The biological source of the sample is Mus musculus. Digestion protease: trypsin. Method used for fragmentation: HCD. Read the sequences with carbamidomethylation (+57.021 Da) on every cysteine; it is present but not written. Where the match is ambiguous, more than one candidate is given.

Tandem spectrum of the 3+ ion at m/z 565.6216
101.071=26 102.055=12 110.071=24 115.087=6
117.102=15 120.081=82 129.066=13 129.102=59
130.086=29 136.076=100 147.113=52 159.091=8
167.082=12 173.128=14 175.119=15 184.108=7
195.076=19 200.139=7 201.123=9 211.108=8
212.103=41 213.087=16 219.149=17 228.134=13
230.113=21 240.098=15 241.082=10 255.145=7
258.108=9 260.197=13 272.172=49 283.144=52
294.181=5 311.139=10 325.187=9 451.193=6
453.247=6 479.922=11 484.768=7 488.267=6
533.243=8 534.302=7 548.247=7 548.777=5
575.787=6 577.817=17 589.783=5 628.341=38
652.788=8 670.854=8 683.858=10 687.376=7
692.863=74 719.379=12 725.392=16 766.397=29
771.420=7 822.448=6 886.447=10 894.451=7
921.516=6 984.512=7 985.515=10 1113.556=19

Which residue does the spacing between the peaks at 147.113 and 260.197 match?
The gap amounts to 113.084; the matching residue is leucine or isoleucine (L/I) at residue mass 113.084.

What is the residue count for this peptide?
The peptide is 14 residues long.

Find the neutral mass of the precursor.
1693.843 Da = 3 × (m/z − 1.00728).

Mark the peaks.
a1 101.07 | immonium E 102.06 | immonium H 110.07 | y1-H2O 129.10 | y1-NH3 130.09 | y1 147.11 | a2 230.11 | b2-H2O 240.10 | b2-NH3 241.08 | b2 258.11 | y2 260.20 | int PNL 325.19 | b4-H2O 451.19 | int PNLQ 453.25 | y12+++ 479.92 | y9-NH3++ 548.78 | b11-H2O++ 652.79 | y11++ 670.85 | y12-CH4SO++ 687.38 | y12++ 719.38 | y6 771.42 | y7-CH4SO 822.45 | y7 886.45 | y8-CH4SO 921.52 | y8 985.52

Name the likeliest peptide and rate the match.
QEPNLQVDHM(ox)NLLK (confident)